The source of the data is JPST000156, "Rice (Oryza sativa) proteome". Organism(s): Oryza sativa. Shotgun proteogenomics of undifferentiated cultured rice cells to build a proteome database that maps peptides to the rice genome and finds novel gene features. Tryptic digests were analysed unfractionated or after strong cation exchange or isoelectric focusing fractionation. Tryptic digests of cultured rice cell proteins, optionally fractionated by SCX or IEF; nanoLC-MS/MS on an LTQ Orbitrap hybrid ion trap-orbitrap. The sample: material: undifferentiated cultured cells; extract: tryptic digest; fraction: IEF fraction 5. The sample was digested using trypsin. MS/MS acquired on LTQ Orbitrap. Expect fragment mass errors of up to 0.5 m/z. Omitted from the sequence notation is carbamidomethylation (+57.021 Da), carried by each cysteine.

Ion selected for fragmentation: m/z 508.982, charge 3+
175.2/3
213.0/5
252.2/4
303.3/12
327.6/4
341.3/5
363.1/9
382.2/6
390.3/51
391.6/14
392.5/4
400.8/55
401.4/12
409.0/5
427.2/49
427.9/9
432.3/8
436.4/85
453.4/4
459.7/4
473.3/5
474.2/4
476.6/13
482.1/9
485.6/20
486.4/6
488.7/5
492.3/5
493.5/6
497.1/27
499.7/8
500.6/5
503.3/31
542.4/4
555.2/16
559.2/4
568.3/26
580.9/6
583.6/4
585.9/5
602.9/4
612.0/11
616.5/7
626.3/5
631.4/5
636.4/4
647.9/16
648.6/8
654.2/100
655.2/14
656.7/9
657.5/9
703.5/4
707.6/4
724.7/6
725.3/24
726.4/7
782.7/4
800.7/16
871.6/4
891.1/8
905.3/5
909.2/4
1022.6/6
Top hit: LVQTLVAPSILSQR
Reliability: confident
Mods: none
Calculated monoisotopic mass: 1523.9035 Da
Intensity explained: 64%
Residues whose order the peaks leave open: L1-V2
Interpreted peaks: {"y1 +R": 175.2, "y2 +Q": 303.3, "y3 +S": 390.3, "y4 +L": 503.3, "y5 +I": 616.5, "y6 +S": 703.5, "y7 +P": 800.7, "y7^2+": 400.8, "y8 +A": 871.6, "y8^2+": 436.4, "y9^2+ +V": 485.6, "y10^2+ +L": 542.4, "y12^2+ +QT": 656.7, "b3 +LVQ": 341.3, "b5 +TL": 555.2, "b6 +V": 654.2, "b7 +A": 725.3, "b7^2+": 363.1, "b10 +PSI": 1022.6, "b11^2+ +L": 568.3, "b12^2+ +S": 612.0, "y12-H2O^2+": 647.9, "b6-H2O": 636.4, "b6 isotope": 655.2, "b7 isotope": 726.4}